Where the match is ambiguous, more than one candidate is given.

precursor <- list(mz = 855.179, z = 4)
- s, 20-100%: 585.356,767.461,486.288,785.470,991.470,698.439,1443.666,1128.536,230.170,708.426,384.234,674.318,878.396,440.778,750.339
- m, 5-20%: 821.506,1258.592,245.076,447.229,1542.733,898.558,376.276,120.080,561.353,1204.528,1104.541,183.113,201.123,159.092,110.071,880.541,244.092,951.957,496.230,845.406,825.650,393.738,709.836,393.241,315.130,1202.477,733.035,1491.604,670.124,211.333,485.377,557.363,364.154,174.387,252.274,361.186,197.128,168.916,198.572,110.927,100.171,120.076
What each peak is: 447.229 y(4), 750.339 y(7), 878.396 y(8), 991.470 y(9), 1128.536 y(10), 1443.666 y(12), 1542.733 y(13), 845.406 y(14) 2+, 951.957 y(16) 2+, 486.288 b(4), 585.356 b(5), 698.439 b(6), 785.470 b(7), 898.558 b(8), 767.461 b(7)-H2O, 880.541 b(8)-H2O, 557.363 a(5), 183.113 internal-LS-H2O, 201.123 internal-LS, 244.092 internal-EN, 245.076 internal-DE, 315.130 internal-EGQ, 361.186 internal-NVF, 110.071 immonium H, 120.080 immonium F, 159.092 immonium W, 230.170 cleaved tag
Proposed sequence: [TMT6plex]-AGGAVLSILDEMENVFVWEHLQSSEGQSR (confidence 99%)
PTMs: a TMT 6/10/11-plex tag on the N-terminus
Chemical formula: C146[13C]4H234N39[15N]O49S
Calculated mass: 3416.6874 Da
Bonds covered: 14 of 28
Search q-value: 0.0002
Taxon: Felis catus
Measured neutral mass: 3416.687 Da
Likely co-fragmented peptide: [TMT6plex]-M[Oxidation]LQEDELQDAVLLLFANK[TMT6plex], 3+, precursor 855.47. Ions: 376.276 y(1), 561.353 y(3), 708.426 y(4), 821.506 y(5), 1104.541 b(7)

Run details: Organism: Felis catus. Recorded for this sample: material: kidney medulla. Protease: trypsin. Instrument used: Orbitrap Fusion Lumos.